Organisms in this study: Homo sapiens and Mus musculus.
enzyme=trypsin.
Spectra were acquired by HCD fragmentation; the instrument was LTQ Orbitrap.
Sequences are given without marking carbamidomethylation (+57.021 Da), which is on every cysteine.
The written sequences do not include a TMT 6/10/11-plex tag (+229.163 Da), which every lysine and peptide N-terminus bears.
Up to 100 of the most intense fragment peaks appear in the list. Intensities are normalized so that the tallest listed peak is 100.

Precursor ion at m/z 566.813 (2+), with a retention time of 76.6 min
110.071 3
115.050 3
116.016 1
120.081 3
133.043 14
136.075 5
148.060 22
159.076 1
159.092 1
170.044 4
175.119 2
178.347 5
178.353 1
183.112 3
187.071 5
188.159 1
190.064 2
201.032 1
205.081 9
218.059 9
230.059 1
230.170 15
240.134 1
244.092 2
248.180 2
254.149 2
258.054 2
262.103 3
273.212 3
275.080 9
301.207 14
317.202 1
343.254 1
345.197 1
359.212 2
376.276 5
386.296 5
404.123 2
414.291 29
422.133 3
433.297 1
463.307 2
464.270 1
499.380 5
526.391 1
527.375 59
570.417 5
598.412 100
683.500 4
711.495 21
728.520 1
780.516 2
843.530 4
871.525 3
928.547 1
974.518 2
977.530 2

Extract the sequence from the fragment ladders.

Precursor neutral mass is 1131.611 Da (m/z 566.813, charge state 2+).

y ladder, read from the C-terminal end, beginning with water plus a proton (19.018):
y1 148.060: +129.042 = E
y2 205.081: +57.021 = G
y3 262.103: +57.022 = G
y4 422.133: +160.030 = C(+57.02)
Mass difference, last y ion to MH+: 710.49 = residues not identified by this step

We read the b series from the N-terminus, starting from a proton (1.007):
b1 301.207: +300.200 = A with the terminal +229.16
b2 414.291: +113.084 = L/I
b3 527.375: +113.084 = L/I
b4 598.412: +71.037 = A
b5 711.495: +113.083 = L/I
b6 871.525: +160.030 = C(+57.02)
b7 928.547: +57.022 = G
Delta (MH+ - H2O - last b): 186.06 = a gap that fits W, or A + D, or E + G (order open)

Result: ALLALCGGE, 1131.616 Da (calculated). The ladders do not distinguish L from I.

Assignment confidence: 0.99
Identified fragments:
115.050: internal-GG
133.043: C(cam) immonium
148.060: y1
187.071: y2-H2O
190.064: internal-CG-CO
205.081: y2
218.059: internal-CG
230.170: cleaved tag
244.092: y3-H2O
262.103: y3
273.212: a1
275.080: internal-CGG
301.207: b1
386.296: a2
404.123: y4-H2O
414.291: b2
422.133: y4
499.380: a3
527.375: b3
570.417: a4
598.412: b4
683.500: a5
711.495: b5
843.530: a6
871.525: b6
928.547: b7